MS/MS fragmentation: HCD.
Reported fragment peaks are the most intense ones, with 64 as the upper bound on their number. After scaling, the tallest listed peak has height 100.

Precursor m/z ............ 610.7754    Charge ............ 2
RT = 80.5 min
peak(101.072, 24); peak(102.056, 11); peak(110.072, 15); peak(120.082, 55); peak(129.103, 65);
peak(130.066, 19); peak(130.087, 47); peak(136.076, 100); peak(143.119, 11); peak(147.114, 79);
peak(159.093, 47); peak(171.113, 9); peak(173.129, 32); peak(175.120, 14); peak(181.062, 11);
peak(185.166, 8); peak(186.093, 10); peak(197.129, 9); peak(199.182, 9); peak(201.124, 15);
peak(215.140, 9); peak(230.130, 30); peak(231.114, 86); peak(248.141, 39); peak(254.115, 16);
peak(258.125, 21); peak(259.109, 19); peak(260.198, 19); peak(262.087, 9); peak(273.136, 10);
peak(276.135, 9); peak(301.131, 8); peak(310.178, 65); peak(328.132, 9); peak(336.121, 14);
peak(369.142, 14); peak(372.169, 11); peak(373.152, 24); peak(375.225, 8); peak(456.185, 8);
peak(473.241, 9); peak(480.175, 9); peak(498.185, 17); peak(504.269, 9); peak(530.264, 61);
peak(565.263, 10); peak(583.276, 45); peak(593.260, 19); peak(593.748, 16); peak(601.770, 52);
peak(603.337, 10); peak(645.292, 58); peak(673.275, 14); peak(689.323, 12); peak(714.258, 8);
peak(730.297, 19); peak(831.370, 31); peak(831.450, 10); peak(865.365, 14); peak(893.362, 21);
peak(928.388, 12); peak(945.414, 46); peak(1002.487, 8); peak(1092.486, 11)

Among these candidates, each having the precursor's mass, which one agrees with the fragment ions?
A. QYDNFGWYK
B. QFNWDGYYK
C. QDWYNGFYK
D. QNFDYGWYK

The answer is B, QFNWDGYYK. Series b and y, matched ions: 3 for A, 9 for B, 3 for C and 4 for D.

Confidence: very high, 99%
Annotation: 136.076 -> imm(Y); 147.114 -> y1+; 310.178 -> y2+; 129.103 -> y1-H2O+; 530.264 -> y4+; 645.292 -> y5+; 120.082 -> imm(F); 601.770 -> precursor-H2O++; 159.093 -> imm(W); 130.087 -> y1-NH3+; 945.414 -> y7+; 248.141 -> a2+; 831.370 -> y6+; 101.072 -> a1+; 373.152 -> b3-NH3+; 893.362 -> b7-H2O+; 258.125 -> b2-H2O+; 730.297 -> b6-H2O+; 259.109 -> b2-NH3+; 673.275 -> b5-H2O+; 336.121 -> internal DGY; 928.388 -> y7-NH3+; 372.169 -> b3-H2O+; 1092.486 -> y8+; 273.136 -> internal NW-CO; 276.135 -> b2+; 473.241 -> y3+; 301.131 -> internal NW